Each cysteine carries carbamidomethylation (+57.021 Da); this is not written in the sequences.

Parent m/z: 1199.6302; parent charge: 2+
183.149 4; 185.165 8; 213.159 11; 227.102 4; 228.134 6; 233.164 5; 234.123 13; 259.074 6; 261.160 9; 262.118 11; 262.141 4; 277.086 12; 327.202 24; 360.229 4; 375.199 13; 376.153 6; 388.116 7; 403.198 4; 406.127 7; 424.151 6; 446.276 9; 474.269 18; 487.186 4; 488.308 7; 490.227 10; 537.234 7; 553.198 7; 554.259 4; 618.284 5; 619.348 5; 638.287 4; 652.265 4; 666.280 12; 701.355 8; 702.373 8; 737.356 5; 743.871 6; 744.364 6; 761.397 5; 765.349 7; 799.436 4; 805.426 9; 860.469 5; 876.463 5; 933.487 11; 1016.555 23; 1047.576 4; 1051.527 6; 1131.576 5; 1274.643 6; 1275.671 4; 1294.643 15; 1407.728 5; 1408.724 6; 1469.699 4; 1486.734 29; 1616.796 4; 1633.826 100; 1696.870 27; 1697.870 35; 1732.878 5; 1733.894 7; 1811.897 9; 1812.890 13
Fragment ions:
y15+i 1697.870
y13 1486.734
y15 1696.870
b3 327.202
b4 474.269
y16+i 1812.890
y8 933.487
b2 213.159
int. NFLD 490.227
y16 1811.897
a4 446.276
y6 805.426
a2 185.165
y4 488.308
y11 1274.643
y13^2 743.871
y7 876.463
y5 619.348
y13-17 1469.699
int. PDNNL 554.259
y2 262.141
b7 799.436
Peptide: VINFLDPLPDNNLGAWMLLDK [firm]
PTMs: none; Error: +2.3 ppm; Explained intensity: 40%; Cleavages seen: 14 of 20; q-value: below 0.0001; Protein match: Methyltransferase (Bd0643, Q6MQ42); Protein positions: 95-115; Taxon: Bdellovibrio bacteriovorus; Precursor neutral mass: 2397.246 Da

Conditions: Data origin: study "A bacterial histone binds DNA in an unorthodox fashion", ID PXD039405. Recorded for this sample: organism: Bdellovibrio bacteriovorus; material: cells; extract: whole cell extract; method: Q Exactive, HCD, 120 min gradient. Proteins were digested with trypsin. The spectra were recorded with HCD fragmentation.